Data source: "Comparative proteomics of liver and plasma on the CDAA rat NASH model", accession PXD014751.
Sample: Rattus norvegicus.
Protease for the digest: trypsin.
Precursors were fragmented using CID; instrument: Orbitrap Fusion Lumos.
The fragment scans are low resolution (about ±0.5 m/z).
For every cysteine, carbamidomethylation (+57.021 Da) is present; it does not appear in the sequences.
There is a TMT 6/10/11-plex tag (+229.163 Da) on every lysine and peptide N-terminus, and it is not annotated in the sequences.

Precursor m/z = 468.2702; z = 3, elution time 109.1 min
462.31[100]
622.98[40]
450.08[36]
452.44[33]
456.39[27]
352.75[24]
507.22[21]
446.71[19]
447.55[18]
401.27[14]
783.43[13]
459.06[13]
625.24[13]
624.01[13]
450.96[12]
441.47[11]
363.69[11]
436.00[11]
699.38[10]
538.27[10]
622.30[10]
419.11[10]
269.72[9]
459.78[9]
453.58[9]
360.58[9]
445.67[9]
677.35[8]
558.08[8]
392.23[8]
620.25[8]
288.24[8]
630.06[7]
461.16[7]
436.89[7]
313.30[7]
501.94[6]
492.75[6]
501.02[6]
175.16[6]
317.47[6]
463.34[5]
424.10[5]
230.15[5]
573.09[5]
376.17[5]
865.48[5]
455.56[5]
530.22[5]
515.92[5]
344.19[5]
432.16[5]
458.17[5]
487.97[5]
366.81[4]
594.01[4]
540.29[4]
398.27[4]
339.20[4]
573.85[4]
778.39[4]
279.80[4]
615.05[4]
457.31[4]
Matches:
#1 NYLGTSHLLR, high, 99%
Mods: only the fixed ones | Calculated mass: 1401.7931 Da | Mass error: -3.1 ppm | Intensity explained: 35% | Bond coverage: 9 of 9 | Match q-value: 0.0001 | Source protein: Cytochrome b-c1 complex subunit 2, mitochondrial (Uqcrc2, P32551) | Observed mass: 1401.789 Da
Fragment ions: precursor-H2O+++ at 462.31, b2+ at 507.22, y3+ at 401.27, y7+ at 783.43, y5+ at 625.24, y6++ at 363.69, y4+ at 538.27, y4++ at 269.72, b4+ at 677.35, y7++ at 392.23, b3+ at 620.25, y2+ at 288.24, y5++ at 313.30, y1+ at 175.16, b6+ at 865.48, y9++ at 530.22, b1+ at 344.19, b5+ at 778.39